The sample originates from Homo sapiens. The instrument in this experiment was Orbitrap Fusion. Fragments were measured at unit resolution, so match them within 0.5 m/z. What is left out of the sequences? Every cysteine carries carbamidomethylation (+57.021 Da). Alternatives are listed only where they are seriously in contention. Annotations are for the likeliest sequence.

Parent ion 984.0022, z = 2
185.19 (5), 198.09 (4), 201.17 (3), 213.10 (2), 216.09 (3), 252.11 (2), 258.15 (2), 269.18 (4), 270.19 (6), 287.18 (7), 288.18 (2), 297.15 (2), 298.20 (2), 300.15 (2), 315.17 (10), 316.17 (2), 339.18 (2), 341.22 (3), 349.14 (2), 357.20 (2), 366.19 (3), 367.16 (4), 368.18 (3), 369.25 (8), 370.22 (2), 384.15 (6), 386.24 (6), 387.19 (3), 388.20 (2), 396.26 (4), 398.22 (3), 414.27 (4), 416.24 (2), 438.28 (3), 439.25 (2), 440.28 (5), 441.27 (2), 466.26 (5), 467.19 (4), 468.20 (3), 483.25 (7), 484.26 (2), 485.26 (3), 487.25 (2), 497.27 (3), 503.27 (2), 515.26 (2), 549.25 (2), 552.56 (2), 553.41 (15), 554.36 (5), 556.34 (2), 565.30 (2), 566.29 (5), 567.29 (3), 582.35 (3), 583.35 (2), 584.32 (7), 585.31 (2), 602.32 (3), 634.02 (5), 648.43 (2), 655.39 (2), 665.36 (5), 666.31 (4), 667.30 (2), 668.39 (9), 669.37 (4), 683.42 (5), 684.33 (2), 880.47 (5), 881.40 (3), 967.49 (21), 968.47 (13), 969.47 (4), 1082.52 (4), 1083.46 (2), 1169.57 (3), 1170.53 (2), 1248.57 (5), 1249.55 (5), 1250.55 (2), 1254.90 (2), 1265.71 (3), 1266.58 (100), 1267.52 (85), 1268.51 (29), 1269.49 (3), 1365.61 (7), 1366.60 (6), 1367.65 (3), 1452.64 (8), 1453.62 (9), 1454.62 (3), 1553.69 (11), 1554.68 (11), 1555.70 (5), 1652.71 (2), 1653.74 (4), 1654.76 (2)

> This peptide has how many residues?
Residue count: 20.

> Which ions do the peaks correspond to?
185.19	y1
298.20	y2
369.25	y3
440.28	y4
553.41	y5
668.39	y6
880.47	y8
967.49	y9
1082.52	y10
1169.57	y11
1266.58	y12
1365.61	y13
1452.64	y14
1553.69	y15
216.09	b3
315.17	b4
414.27	b5
515.26	b6
602.32	b7
1248.57	y12-H2O
198.09	b3-H2O
297.15	b4-H2O
396.26	b5-H2O
497.27	b6-H2O
584.32	b7-H2O
287.18	a4
386.24	a5
370.22	y3 isotope
554.36	y5 isotope
669.37	y6 isotope
881.40	y8 isotope
968.47	y9 isotope
1083.46	y10 isotope
1170.53	y11 isotope
1267.52	y12 isotope
1366.60	y13 isotope
1453.62	y14 isotope
1554.68	y15 isotope

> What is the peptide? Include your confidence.
GTGVVTSVPSDSPDDIAALR(+10) 99%

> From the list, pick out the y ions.
y1, y2, y3, y4, y5, y6, y8, y9, y10, y11, y12, y13, y14 and y15.

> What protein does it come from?
Leucine--tRNA ligase, cytoplasmic (LARS1, Q9P2J5), residues 385 to 404.

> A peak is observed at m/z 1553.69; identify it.
The signal at m/z 1553.69 corresponds to y15, namely the last 15 residues (TSVPSDSPDDIAALR), charge 1+.